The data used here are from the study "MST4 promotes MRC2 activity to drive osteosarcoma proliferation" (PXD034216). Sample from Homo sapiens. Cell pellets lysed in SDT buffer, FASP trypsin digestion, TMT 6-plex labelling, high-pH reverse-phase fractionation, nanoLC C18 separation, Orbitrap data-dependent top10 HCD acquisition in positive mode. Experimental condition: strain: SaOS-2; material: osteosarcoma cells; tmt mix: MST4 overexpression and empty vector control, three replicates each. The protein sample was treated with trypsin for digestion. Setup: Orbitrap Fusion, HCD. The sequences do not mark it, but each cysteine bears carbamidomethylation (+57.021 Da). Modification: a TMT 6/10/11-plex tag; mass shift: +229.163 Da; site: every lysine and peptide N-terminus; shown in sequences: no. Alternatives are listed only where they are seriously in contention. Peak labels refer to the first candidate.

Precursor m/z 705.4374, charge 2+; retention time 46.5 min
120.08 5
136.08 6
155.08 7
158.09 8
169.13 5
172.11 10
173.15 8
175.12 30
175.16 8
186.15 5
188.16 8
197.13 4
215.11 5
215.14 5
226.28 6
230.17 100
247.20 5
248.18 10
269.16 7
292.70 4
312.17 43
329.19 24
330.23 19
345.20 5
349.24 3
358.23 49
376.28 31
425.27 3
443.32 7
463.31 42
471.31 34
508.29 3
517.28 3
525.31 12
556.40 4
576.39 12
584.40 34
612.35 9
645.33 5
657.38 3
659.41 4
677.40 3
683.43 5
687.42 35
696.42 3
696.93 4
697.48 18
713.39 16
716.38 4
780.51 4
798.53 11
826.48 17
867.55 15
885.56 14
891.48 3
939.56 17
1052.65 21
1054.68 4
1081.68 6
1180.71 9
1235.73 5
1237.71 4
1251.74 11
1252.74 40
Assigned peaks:
- 175.12: y(1) +R
- 329.19: y(3) +PG
- 525.31: y(5) +PV
- 612.35: y(6) +S
- 713.39: y(7) +T
- 826.48: y(8) +L
- 939.56: y(9) +L
- 1052.65: y(10) +L
- 358.23: b(1) +Q
- 471.31: b(2) +L
- 584.40: b(3) +L
- 697.48: b(4) +L
- 798.53: b(5) +T
- 885.56: b(6) +S
- 1081.68: b(8) +PV
- 158.09: y(1)-NH3
- 215.11: y(2)-NH3
- 312.17: y(3)-NH3
- 508.29: y(5)-NH3
- 780.51: b(5)-H2O
- 867.55: b(6)-H2O
- 330.23: a(1)
- 443.32: a(2)
- 556.40: a(3)
- 696.42: precursor-H2O 2+
- 696.93: precursor-NH3 2+
- 155.08: int PG
- 169.13: int PV-CO
- 197.13: int PV
- 215.14: int LT
- 230.17: cleaved tag
Best hit: QLLLTSPVPGR
Reliability: secure
Elemental formula: C61[13C]4H113N16[15N]O17
Cleavages seen: 8 of 10
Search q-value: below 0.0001
Measured neutral mass: 1408.860 Da